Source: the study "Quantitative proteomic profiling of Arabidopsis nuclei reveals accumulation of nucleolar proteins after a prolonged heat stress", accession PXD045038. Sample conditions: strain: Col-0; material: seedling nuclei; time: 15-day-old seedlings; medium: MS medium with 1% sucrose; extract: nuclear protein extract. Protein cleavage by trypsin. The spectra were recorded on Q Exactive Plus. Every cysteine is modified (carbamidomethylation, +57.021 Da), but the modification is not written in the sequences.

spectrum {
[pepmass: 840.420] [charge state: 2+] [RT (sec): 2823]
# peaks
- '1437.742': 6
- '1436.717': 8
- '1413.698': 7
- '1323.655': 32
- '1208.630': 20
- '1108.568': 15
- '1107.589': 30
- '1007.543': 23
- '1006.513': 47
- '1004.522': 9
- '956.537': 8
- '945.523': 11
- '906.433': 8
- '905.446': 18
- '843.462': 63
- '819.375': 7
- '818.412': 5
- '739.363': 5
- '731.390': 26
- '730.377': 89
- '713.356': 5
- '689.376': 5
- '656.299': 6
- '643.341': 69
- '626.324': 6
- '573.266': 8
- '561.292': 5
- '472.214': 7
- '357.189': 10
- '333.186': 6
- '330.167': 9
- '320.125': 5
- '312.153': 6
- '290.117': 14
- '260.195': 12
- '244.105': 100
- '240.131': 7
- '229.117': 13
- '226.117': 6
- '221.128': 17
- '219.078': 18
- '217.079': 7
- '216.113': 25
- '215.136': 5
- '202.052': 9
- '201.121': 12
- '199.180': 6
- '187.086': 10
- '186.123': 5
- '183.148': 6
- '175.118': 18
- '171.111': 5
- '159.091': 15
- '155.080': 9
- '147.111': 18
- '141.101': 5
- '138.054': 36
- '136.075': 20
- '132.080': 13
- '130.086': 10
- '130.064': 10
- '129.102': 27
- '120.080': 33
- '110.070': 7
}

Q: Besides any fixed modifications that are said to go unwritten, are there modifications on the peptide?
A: None to report.

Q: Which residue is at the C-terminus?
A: It is arginine (R).

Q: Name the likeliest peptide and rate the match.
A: GWLDTTYLSPSGNLR (0.99)

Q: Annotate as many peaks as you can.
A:
136.08: imm. Y
159.09: imm. W
175.12: y1
201.12: int. LS
216.11: a2
217.08: int. DT
229.12: int. LD
244.11: b2
357.19: b3
472.21: b4
573.27: b5
626.32: y6-NH3
643.34: y6
656.30: b6-H2O
713.36: y7-NH3
730.38: y7
819.38: b7-H2O
843.46: y8
1006.51: y9
1107.59: y10
1208.63: y11
1323.66: y12
1436.72: y13

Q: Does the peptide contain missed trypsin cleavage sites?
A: It has none.

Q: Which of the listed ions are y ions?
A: y1, y6, y7, y8, y9, y10, y11, y12 and y13.

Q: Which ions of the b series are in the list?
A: b2, b3, b4 and b5.

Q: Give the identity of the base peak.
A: At m/z 244.105 the ion is b2, which denotes the first 2 residues (GW), charge 1+.